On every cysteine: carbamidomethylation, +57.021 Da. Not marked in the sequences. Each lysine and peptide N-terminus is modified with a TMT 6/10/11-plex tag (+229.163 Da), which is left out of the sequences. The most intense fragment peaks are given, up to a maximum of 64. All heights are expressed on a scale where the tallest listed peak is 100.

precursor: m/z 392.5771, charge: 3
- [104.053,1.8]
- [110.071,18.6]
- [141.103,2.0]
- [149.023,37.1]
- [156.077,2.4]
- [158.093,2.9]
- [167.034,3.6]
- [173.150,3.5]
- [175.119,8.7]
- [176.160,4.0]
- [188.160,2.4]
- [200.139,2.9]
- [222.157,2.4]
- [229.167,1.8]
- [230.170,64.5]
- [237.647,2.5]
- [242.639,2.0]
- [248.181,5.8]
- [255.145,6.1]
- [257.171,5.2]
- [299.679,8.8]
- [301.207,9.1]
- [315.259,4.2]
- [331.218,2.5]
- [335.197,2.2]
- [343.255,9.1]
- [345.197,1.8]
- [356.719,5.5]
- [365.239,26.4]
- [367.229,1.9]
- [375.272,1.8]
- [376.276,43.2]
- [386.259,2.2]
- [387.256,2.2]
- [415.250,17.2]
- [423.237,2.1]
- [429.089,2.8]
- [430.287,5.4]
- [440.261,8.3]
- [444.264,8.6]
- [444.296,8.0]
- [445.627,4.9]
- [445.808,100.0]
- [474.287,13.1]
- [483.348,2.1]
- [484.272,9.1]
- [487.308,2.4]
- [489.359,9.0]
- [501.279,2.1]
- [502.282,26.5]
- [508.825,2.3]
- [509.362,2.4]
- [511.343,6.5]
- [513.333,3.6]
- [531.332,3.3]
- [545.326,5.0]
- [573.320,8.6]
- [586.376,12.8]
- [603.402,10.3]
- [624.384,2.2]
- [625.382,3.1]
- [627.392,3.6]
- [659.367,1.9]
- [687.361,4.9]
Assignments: {"230.170": "intact tag", "301.207": "b1", "376.276": "y1", "387.256": "a2", "415.250": "b2", "474.287": "a3", "484.272": "b3-H2O", "489.359": "y2", "502.282": "b3", "545.326": "a4", "573.320": "b4", "586.376": "y3-NH3", "603.402": "y3", "659.367": "a5", "687.361": "b5"}
Sequences that fit: {"ANSANLK": "99%"}
Elemental formula: C45[13C]8H92N12[15N]2O15; Theoretical neutral mass: 1174.7076 Da; Bonds covered: 6 of 6; Protein match: Glucose-6-phosphate isomerase (Gpi, Q6P6V0); Species: Rattus norvegicus; Neutral mass: 1174.709 Da; Order not shown by the fragments: none

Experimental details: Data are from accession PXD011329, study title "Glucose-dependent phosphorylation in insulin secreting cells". The sample derives from Rattus norvegicus. Recorded for this sample: strain: INS-1E; material: cell lysate; medium: Krebs-Ringer bicarbonate HEPES buffer; multiplexed conditions: high glucose 16.7 mM and low glucose 2.5 mM at 5, 30 and 60 min. Protease used: trypsin. For these measurements the instrument was LTQ Orbitrap Elite.